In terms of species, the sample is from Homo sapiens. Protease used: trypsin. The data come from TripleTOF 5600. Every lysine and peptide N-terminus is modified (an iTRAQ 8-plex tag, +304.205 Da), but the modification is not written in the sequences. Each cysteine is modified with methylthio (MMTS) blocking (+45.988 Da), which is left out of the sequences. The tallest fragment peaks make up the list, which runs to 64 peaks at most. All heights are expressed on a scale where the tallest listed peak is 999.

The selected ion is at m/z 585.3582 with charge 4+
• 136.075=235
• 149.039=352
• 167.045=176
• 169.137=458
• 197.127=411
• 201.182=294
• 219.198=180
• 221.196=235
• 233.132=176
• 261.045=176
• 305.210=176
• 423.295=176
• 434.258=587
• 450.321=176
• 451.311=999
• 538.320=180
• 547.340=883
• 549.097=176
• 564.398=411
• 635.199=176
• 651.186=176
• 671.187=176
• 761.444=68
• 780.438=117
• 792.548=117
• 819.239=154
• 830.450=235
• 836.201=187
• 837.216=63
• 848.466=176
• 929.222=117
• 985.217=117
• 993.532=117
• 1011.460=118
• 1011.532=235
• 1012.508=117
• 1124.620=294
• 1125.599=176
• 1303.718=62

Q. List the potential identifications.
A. EIVDSYLPVILDIIK
Probability correct: 0.99

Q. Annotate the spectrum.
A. Imm-Y at 136.075; internal PV at 197.127; internal LPVI at 423.295; b1 at 434.258; y1 at 451.311; internal PVILD at 538.320; b2 at 547.340; y2 at 564.398; b4 at 761.444; b5-H2O at 830.450; b5 at 848.466; b6-H2O at 993.532; b6 at 1011.532; b7 at 1124.620

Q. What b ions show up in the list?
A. b1, b2, b4, b5, b6 and b7.

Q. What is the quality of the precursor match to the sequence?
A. The error is +0.7 ppm, given a calculated m/z of 585.3578.

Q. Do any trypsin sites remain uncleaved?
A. Zero.

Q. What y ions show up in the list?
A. y1 and y2.